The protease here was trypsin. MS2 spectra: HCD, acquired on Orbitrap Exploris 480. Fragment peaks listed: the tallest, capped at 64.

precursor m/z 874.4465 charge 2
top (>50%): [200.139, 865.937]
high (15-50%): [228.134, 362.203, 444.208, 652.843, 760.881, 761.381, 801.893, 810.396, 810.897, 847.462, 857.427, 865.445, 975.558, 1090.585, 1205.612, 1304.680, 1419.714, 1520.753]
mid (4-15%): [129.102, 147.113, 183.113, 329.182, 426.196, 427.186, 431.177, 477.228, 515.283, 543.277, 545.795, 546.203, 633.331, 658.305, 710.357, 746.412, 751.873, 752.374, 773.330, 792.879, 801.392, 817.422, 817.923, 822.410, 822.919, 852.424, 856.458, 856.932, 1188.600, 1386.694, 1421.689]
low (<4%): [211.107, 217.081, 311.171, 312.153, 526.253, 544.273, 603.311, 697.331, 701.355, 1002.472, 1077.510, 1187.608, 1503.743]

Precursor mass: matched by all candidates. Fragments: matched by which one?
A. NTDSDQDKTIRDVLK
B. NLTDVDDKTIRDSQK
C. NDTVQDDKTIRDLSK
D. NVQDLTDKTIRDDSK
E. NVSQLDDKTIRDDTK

B (NLTDVDDKTIRDSQK).

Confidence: confident
Ion assignments: {"prec-17^2+": 865.937, "a2": 200.139, "y13^2+ isotope": 761.381, "b2": 228.134, "y13^2+": 760.881, "prec-18^2+": 865.445, "y10": 1205.612, "y8": 975.558, "y7": 847.462, "y9": 1090.585, "b4": 444.208, "y11^2+": 652.843, "y12": 1419.714, "y13": 1520.753, "y3": 362.203, "b14^2+ isotope": 801.893, "y11": 1304.680, "y5": 633.331, "y14^2+ isotope": 817.923, "b3": 329.182, "y14^2+": 817.422, "y12^2+": 710.357, "y13-17^2+": 752.374, "b14^2+": 801.392, "y6": 746.412, "b5": 543.277, "y13-18^2+": 751.873, "b12": 1386.694, "b7": 773.330, "y1-18": 129.102, "b6": 658.305, "a5": 515.283, "int. TDVD": 431.177, "y4": 477.228, "y9^2+": 545.795, "y1": 147.113, "b4-18": 426.196, "b4-17": 427.186, "b14-17^2+": 792.879, "y10^2+": 603.311, "b9": 1002.472, "y10-18": 1187.608, "int. TD": 217.081, "y12-18^2+": 701.355, "b5-17": 526.253, "b3-17": 312.153, "b3-18": 311.171, "b2-17": 211.107}